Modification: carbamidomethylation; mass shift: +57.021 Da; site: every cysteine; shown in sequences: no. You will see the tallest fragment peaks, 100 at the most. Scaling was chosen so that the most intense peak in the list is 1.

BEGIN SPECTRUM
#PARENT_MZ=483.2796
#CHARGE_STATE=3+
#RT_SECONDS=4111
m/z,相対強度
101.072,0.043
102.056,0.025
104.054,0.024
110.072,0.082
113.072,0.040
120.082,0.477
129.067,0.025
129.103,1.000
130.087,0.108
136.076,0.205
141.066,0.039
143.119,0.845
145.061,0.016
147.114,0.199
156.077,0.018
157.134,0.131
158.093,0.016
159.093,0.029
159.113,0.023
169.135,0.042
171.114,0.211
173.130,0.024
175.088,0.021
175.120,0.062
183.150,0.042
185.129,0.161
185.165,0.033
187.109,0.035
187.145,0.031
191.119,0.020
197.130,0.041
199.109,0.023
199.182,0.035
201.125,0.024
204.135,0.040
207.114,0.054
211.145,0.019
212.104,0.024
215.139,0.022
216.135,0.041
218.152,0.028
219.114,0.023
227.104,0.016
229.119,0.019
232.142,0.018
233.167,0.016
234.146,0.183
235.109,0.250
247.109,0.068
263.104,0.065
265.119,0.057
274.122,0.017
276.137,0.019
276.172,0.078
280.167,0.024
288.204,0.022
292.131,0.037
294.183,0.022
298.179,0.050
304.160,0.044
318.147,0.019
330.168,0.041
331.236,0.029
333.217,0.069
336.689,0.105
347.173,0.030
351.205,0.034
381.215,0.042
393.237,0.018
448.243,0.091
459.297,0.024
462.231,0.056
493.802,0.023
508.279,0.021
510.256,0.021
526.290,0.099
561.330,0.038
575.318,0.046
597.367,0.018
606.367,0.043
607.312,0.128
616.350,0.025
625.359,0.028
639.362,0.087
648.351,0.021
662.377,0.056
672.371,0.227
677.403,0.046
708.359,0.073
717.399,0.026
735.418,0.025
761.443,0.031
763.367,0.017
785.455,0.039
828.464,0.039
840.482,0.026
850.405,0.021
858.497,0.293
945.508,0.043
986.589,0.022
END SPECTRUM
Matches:
#1 AVSGFKPVTIDVSK: 99%
Calculated mass: 1446.8082 Da
Source protein: ATP synthase subunit d, mitochondrial (ATP7, Q59PV8)
Residues: 76-89
Protein's organism: Candida albicans
Measured neutral mass: 1446.817 Da
What each peak is: 120.08 = imm(F), 129.10 = y1-H2O, 130.09 = y1-NH3, 143.12 = a2, 147.11 = y1, 171.11 = b2, 216.14 = y2-H2O, 234.15 = y2, 274.12 = int(SGF-H2O), 280.17 = int(PVT-H2O), 292.13 = int(SGF), 298.18 = int(PVT), 330.17 = int(TID), 333.22 = y3, 448.24 = y4, 493.80 = y9^2, 526.29 = int(PVTID), 561.33 = y5, 625.36 = int(PVTIDV), 639.36 = y12^2, 662.38 = y6, 761.44 = y7, 840.48 = y8-H2O, 858.50 = y8, 986.59 = y9

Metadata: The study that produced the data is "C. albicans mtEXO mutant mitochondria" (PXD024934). Sample species: Candida albicans. Sample conditions: material: isolated mitochondria; extract: FASP trypsin digest. Protease used: trypsin. Setup: LTQ Orbitrap Elite, HCD.